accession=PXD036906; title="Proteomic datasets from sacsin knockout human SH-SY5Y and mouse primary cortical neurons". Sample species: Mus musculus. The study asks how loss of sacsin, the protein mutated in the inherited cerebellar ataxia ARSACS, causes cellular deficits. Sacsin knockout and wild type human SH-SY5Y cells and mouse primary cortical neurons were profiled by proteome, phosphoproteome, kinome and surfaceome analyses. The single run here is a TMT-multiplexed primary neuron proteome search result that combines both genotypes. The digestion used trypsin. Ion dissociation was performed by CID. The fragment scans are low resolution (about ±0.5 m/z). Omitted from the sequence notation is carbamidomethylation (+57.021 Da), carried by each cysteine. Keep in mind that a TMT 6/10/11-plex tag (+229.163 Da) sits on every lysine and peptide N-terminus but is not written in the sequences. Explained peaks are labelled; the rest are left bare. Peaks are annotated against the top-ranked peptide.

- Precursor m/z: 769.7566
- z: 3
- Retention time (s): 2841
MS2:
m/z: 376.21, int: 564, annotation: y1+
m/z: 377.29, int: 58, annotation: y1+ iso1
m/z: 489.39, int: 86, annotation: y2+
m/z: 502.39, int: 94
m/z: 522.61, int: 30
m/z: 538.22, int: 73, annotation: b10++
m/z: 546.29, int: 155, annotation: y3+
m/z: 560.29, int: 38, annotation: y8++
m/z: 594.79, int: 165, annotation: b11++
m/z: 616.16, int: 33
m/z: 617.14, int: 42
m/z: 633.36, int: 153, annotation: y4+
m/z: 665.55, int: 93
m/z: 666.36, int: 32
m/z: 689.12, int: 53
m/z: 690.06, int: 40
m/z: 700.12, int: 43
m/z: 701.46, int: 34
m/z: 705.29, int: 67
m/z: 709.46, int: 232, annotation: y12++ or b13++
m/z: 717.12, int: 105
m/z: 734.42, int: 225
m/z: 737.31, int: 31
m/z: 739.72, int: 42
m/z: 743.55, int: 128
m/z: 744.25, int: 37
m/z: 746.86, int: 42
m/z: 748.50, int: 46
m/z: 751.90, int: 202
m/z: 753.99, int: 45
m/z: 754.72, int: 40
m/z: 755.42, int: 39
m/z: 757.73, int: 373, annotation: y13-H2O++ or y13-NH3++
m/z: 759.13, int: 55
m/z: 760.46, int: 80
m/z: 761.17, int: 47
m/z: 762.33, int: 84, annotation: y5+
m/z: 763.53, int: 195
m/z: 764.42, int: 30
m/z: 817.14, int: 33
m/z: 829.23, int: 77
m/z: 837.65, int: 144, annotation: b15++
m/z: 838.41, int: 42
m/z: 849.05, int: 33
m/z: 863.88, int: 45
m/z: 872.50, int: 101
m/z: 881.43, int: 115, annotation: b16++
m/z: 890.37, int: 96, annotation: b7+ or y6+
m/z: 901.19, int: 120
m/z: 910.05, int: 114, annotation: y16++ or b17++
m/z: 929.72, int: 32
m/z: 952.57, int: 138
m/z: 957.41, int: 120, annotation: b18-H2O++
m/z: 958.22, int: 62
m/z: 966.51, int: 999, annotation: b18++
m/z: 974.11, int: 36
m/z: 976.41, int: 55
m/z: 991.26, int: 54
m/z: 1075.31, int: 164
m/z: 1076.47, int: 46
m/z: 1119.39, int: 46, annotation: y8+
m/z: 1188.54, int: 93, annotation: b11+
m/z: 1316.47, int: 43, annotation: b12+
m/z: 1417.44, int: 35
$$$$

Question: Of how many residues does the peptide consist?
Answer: 19 residues.

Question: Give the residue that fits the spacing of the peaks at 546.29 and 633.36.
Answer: The residue mass of serine (S) is 87.03, which matches the gap of 87.07.

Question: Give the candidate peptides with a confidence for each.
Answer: SATSLSNGGAIQTQESGIK - almost certain, 99%

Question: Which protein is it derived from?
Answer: Voltage-dependent N-type calcium channel subunit alpha-1B (Cacna1b, O55017), residues 1907 to 1925.

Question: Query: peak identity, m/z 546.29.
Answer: The peak at m/z 546.29 is assigned to y3+, which represents the last 3 residues (GIK), charge 1+.

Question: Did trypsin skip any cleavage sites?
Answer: There are none.